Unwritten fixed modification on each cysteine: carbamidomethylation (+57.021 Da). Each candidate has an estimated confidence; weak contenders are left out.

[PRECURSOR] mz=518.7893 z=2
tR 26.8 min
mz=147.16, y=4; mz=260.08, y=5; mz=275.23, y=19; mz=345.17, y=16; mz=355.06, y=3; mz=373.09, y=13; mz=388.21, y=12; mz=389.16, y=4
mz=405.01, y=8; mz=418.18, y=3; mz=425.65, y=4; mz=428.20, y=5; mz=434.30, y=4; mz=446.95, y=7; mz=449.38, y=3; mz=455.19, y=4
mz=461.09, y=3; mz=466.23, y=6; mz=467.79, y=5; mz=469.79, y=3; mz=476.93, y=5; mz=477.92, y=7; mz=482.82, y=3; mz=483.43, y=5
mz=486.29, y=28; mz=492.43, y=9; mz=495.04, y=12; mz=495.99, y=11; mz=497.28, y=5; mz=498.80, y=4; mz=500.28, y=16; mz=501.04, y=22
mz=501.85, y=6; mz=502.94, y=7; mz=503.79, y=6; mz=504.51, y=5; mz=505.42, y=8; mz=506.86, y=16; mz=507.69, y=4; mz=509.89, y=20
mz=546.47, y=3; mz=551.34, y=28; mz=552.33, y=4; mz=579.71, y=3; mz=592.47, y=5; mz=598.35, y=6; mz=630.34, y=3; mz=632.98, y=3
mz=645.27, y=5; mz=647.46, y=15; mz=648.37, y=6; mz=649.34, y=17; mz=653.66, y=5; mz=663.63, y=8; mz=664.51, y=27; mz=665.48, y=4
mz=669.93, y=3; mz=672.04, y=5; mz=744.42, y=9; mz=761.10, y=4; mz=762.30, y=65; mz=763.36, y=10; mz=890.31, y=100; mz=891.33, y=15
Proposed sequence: GSDIIYLKQ [very high]
Chemical formula: C47H77N11O15
Precursor error: +3.8 ppm
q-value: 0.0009
Protein match: Adenylosuccinate synthetase (Tb11.02.1120, Q386E7)
Organism: Trypanosoma brucei
Residues whose order the peaks leave open: G1-D3
Assigned peaks: y1 147.16, b3 260.08, y2 275.23, a4 345.17, b4 373.09, y3 388.21, y3 13C 389.16, b5 486.29, p-H2O^2 509.89, y4 551.34, y4 13C 552.33, y5-NH3 647.46, y5-NH3 13C 648.37, b6 649.34, y5 664.51, y5 13C 665.48, b7-H2O 744.42, b7 762.30, b7 13C 763.36, b8 890.31, b8 13C 891.33

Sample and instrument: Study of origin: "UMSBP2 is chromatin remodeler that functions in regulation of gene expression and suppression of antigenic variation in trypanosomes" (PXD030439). This one is from Trypanosoma brucei. Proteins were proteolysed with trypsin. Setup: LTQ Orbitrap, CID. The fragment scans are low resolution (about ±0.5 m/z).